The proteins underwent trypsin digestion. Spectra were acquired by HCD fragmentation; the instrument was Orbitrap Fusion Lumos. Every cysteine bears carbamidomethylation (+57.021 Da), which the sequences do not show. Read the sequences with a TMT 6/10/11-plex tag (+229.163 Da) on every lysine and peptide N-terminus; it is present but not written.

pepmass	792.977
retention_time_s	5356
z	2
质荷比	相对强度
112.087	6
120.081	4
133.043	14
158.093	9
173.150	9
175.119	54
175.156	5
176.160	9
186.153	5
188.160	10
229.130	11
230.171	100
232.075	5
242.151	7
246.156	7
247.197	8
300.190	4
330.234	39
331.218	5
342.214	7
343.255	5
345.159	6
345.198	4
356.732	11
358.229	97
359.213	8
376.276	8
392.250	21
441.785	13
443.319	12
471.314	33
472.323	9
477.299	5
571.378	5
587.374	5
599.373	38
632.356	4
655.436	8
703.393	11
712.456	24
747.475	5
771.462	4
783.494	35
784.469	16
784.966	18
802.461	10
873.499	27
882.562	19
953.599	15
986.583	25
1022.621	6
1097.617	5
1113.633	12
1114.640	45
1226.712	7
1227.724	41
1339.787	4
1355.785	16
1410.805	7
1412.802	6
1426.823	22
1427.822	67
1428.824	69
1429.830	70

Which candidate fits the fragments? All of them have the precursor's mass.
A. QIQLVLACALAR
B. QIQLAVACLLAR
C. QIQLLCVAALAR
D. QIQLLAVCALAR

QIQLAVACLLAR, choice B. Matched ions (b and y): 13 for A, 20 for B, 13 for C and 14 for D.

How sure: almost certain, 99%
Assignments:
- 175.119: y1
- 246.156: y2
- 472.323: y4
- 632.356: y5
- 703.393: y6
- 802.461: y7
- 873.499: y8
- 986.583: y9
- 1114.640: y10
- 1227.724: y11
- 358.229: b1
- 471.314: b2
- 599.373: b3
- 712.456: b4
- 783.494: b5
- 882.562: b6
- 953.599: b7
- 1113.633: b8
- 1226.712: b9
- 1339.787: b10
- 158.093: y1-NH3
- 229.130: y2-NH3
- 342.214: y3-NH3
- 1097.617: y10-NH3
- 330.234: a1
- 443.319: a2
- 571.378: a3
- 784.469: prec-NH3²⁺
- 232.075: int AC
- 242.151: int IQ
- 345.159: int ACL
- 112.087: imm R-NH3
- 133.043: imm C(cam)
- 230.171: tag ion
- 784.966: prec-NH3²⁺ iso1